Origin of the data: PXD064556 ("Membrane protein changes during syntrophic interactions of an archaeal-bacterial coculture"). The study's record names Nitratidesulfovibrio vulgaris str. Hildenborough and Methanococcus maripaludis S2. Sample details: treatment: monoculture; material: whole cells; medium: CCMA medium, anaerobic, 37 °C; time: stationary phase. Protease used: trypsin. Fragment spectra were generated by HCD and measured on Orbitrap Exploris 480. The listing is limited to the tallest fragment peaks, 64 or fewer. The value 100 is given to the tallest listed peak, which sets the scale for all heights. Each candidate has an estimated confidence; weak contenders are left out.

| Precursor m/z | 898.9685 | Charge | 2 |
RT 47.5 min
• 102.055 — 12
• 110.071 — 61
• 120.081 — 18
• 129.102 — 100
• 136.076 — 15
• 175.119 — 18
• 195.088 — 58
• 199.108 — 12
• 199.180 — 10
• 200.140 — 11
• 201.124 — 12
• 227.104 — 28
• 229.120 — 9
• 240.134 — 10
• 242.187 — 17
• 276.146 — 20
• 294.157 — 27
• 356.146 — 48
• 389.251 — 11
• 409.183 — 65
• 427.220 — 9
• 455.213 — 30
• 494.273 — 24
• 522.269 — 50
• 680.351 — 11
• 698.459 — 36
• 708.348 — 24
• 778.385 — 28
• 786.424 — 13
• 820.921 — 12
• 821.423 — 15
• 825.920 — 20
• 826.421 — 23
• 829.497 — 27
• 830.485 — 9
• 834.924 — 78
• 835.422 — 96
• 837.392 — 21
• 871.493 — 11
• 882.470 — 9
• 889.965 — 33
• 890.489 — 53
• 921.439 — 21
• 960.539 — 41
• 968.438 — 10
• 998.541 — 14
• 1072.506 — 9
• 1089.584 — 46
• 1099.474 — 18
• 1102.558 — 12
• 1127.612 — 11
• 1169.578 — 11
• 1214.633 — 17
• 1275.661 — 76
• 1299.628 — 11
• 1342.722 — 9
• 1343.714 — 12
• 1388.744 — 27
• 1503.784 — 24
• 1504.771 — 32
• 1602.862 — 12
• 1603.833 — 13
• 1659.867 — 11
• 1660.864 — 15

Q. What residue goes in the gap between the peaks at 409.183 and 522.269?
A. The interval measures 113.086 and matches leucine or isoleucine (L/I), residue mass 113.084.

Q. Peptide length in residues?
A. 15 amino acid residues.

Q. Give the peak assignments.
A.
y_1 +R	175.119
y_3 +TL	389.251
y_6 +PVL	698.459
y_7 +M	829.497
y_8 +M	960.539
y_9 +E	1089.584
y_10 +W	1275.661
y_11 +I	1388.744
y_12 +D	1503.784
y_14 +GV	1659.867
b_2 +HG	195.088
b_3 +V	294.157
b_4 +D	409.183
b_5 +I	522.269
b_6 +W	708.348
b_7 +E	837.392
b_8 +M	968.438
b_9 +M	1099.474
y_14-H2O^2	821.423
b_3-H2O	276.146
a_5	494.273
a_6	680.351
parent-H2O^2	889.965
internal DI-CO	201.124
internal DI	229.120
imm(E)	102.055
imm(H)	110.071
y_14+i	1660.864

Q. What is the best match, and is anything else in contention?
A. HGVDIWEMMPVLTLR
ID confidence: 99%

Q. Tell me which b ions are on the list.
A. b2, b3, b4, b5, b6, b7, b8 and b9.

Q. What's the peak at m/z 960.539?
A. The signal at m/z 960.539 is annotated y_8: the last 8 residues (MMPVLTLR), charge 1+.

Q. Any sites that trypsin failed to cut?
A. No.

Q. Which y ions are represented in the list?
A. y1, y3, y6, y7, y8, y9, y10, y11, y12 and y14.